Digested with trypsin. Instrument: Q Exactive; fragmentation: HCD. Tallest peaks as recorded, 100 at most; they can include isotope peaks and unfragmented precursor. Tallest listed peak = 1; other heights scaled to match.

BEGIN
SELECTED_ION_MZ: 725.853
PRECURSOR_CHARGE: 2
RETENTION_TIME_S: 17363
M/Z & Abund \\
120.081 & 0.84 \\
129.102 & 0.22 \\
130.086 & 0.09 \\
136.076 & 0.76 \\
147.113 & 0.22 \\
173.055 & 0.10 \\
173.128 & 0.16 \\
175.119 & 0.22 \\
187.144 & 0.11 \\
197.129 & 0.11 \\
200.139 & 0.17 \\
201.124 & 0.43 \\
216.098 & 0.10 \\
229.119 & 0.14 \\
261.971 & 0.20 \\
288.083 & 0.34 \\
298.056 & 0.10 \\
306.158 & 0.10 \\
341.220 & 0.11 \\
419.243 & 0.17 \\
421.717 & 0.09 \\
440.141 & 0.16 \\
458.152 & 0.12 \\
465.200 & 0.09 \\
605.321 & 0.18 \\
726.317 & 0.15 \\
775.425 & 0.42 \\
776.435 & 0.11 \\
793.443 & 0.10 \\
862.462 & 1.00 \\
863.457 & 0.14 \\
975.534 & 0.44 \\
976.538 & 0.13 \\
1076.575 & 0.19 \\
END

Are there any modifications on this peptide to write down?
Modifications to report: none.

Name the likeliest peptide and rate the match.
DGDSTISGIWIMR (high)

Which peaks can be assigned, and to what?
173.055 is b2, 173.128 is int(IS-CO), 175.119 is y1, 201.124 is int(IS), 288.083 is b3, 306.158 is y2, 419.243 is y3, 458.152 is b5-H2O, 605.321 is y4, 775.425 is y6, 776.435 is y6 13C, 862.462 is y7, 975.534 is y8, 976.538 is y8 13C, 1076.575 is y9

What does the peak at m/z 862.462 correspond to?
Ion y7 is the peak at m/z 862.462: the last 7 residues (SGIWIMR), charge 1+.

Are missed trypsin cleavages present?
No missed cleavages.